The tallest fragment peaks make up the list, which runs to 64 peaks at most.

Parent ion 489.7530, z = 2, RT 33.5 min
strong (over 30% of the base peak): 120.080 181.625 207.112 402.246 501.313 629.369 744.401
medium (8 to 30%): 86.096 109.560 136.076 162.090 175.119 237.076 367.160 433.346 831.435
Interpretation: FSDQVGAVR
Estimated confidence: 99%
Theoretical neutral mass: 977.4930 Da
Precursor error: -1.6 ppm
Observed mass: 977.491 Da
Assigned peaks: imm(F) (120.080), y1 (175.119), a2 (207.112), y4 (402.246), y5 (501.313), y6 (629.369), y7 (744.401), y8 (831.435)

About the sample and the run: Sample origin: Arabidopsis thaliana. Experimental condition: genotype: DCS2 overexpression (YFP tag); treatment: immunoprecipitation bait DCS2 (YFP tag). Enzyme used for proteolysis: trypsin. Recorded with HCD fragmentation (instrument: Orbitrap Fusion).